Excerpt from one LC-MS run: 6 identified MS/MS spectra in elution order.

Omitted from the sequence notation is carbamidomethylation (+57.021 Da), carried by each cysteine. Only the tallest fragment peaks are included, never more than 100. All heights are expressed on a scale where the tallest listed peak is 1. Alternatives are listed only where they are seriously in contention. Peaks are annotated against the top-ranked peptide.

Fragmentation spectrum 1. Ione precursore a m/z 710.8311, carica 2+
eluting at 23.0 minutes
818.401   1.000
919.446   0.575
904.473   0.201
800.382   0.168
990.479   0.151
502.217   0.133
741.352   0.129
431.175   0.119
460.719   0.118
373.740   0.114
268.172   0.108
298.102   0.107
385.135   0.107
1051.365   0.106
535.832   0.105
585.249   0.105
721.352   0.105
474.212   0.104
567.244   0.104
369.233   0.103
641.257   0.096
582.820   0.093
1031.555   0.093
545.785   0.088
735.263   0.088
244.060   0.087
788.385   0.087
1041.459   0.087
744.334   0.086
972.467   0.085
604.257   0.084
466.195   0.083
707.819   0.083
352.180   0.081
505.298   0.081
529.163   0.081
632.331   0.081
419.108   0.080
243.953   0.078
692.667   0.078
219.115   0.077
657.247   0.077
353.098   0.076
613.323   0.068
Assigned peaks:
721.352	y7+
818.401	y8+
919.446	y9+
990.479	y10+
431.175	b4+
502.217	b5+
800.382	y8-H2O+
972.467	y10-H2O+
585.249	b6-H2O+
Best match: SVEDATPSAEATSR
Est. probability: 90%
Runners-up: none found
Elemental formula: C56H93N17O26; Backbone bonds with an ion: 4 of 13; Observed mass: 1419.648 Da

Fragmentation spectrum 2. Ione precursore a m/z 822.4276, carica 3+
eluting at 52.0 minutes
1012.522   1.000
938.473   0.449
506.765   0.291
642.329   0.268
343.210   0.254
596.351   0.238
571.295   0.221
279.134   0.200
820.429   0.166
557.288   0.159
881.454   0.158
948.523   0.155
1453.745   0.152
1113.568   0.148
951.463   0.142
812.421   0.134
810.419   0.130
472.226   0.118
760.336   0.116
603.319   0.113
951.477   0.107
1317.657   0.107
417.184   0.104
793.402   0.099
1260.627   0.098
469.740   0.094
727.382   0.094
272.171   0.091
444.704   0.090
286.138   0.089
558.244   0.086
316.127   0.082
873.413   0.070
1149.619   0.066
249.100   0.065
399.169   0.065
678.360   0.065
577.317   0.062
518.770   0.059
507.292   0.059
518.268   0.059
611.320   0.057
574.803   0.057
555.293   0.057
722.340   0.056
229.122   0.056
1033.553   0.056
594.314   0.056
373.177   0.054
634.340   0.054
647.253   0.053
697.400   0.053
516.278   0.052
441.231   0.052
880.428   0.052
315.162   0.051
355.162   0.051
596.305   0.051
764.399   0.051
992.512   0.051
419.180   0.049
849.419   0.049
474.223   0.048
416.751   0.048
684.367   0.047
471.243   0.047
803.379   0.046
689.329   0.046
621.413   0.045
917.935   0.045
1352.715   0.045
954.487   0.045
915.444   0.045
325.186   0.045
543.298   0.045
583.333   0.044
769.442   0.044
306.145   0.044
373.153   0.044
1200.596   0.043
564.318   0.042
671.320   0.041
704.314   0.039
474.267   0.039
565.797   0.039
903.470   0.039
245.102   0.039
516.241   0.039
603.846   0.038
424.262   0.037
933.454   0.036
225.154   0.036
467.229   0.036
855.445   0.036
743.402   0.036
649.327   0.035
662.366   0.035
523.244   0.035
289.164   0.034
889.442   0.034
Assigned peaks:
272.171	y2+
343.210	y3+
596.351	y6+
697.400	y7+
1012.522	y10+
506.765	y10++
1113.568	y11+
557.288	y11++
1260.627	y12+
1317.657	y13+
764.399	y15++
373.153	b3+
472.226	b4+
571.295	b5+
642.329	b6+
810.419	b8+
881.454	b9+
938.473	b10+
1352.715	b14+
1453.745	b15+
424.262	y4-H2O+
948.523	y10-CH4SO+
855.445	y18-NH3++
903.470	y19-H2O++
507.292	b5-CH4SO+
543.298	a5+
306.145	internal-GFT
325.186	internal-PQV
516.278	internal-PIGFT
Best match: M[+15.9949]PQVVAPAAGPIGFTPM[+15.9949]ATPGVAPR
Est. probability: 98%
Runners-up: none found
Elemental formula: C110H177N29O31S2; Backbone bonds with an ion: 15 of 24; Observed mass: 2464.261 Da

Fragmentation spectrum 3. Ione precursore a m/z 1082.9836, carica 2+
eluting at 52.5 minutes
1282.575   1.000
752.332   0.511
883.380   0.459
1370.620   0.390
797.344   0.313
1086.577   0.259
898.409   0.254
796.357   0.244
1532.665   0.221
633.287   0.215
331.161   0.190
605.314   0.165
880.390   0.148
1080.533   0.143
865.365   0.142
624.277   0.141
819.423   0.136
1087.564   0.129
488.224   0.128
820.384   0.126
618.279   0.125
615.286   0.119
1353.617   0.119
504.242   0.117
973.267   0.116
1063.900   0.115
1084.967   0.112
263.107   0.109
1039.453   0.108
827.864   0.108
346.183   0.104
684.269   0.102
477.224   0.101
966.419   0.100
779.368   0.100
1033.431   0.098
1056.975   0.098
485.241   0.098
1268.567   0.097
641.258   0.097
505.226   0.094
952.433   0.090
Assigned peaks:
624.277	y5+
752.332	y6+
880.390	y7+
1282.575	y11+
1532.665	y13+
505.226	b4+
633.287	b5+
796.357	b6+
883.380	b7+
615.286	b5-H2O+
865.365	b7-H2O+
504.242	internal-LDFQ
Best match: ELDFQYSPFSAQQSM[+15.9949]QSR
Est. probability: 90%
Runners-up: none found
Elemental formula: C93H137N25O33S; Backbone bonds with an ion: 7 of 17; Observed mass: 2163.953 Da

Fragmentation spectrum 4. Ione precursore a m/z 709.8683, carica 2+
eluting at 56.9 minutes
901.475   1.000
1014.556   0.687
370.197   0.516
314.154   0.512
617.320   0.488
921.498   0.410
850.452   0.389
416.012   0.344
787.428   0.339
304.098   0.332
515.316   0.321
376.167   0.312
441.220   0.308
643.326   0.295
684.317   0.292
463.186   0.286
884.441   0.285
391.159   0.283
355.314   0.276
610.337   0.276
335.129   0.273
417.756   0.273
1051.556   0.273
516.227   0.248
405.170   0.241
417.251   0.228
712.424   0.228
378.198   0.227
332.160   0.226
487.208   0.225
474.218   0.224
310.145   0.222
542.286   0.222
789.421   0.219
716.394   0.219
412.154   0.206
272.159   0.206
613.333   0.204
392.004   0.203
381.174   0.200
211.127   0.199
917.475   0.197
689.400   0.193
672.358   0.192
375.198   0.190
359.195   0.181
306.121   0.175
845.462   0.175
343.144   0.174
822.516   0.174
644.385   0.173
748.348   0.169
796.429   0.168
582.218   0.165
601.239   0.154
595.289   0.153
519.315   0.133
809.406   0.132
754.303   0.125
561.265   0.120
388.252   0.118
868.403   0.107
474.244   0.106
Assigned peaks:
617.320	y5+
716.394	y6+
787.428	y7+
901.475	y8+
1014.556	y9+
405.170	b4+
884.441	y8-NH3+
Best match: EAGFLNAVDEVVR
Est. probability: 90%
Runners-up: none found
Elemental formula: C62H99N17O21; Backbone bonds with an ion: 5 of 12; Observed mass: 1417.722 Da

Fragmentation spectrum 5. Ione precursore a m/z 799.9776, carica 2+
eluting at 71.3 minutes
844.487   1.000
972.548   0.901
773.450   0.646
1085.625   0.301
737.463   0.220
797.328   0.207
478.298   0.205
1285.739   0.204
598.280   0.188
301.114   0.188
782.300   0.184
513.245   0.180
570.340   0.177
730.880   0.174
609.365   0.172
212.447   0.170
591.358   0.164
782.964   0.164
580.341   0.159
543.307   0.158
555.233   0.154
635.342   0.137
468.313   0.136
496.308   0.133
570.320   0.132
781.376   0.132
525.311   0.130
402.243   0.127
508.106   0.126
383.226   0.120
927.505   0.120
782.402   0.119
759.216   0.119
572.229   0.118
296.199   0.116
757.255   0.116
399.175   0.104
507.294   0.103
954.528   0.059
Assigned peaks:
773.450	y7+
844.487	y8+
972.548	y9+
1085.625	y10+
1285.739	y12+
954.528	y9-H2O+
591.358	y11-NH3++
296.199	b3-H2O+
383.226	b4-H2O+
496.308	b5-H2O+
737.463	b7-H2O+
Best match: IVTSLLQASLDGLLR
Est. probability: 90%
Runners-up: none found
Elemental formula: C71H127N19O22; Backbone bonds with an ion: 5 of 14; Observed mass: 1597.941 Da

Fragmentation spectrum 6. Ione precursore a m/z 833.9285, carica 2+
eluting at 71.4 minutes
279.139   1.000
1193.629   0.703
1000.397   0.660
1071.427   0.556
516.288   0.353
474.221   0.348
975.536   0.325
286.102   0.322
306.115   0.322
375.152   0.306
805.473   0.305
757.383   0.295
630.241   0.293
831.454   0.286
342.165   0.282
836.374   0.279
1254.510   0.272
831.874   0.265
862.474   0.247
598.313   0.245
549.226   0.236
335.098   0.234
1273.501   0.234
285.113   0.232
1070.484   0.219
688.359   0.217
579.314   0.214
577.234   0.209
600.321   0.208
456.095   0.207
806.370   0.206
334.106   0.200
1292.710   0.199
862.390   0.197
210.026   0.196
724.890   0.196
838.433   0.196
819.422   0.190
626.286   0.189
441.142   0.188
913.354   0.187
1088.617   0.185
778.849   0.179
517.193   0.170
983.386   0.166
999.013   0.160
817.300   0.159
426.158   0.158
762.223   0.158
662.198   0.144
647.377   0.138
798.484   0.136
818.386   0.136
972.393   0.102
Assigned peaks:
579.314	y5+
805.473	y7+
1193.629	y11+
1292.710	y12+
375.152	b4+
474.221	b5+
862.390	b9+
1088.617	y10-H2O+
286.102	b3-H2O+
Best match: DSTAVSDSVLLLFGDK
Est. probability: 90%
Runners-up: none found
Elemental formula: C73H119N17O27; Backbone bonds with an ion: 4 of 15; Observed mass: 1665.842 Da

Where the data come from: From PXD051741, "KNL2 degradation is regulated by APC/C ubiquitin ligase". The sample comes from Arabidopsis thaliana. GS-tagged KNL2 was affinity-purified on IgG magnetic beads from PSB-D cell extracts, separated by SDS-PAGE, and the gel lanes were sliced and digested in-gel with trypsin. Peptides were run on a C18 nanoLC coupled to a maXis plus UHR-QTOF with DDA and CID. The sample: extract: IgG bead affinity purification, in-gel tryptic digest. The protease here was trypsin. Run on maXis.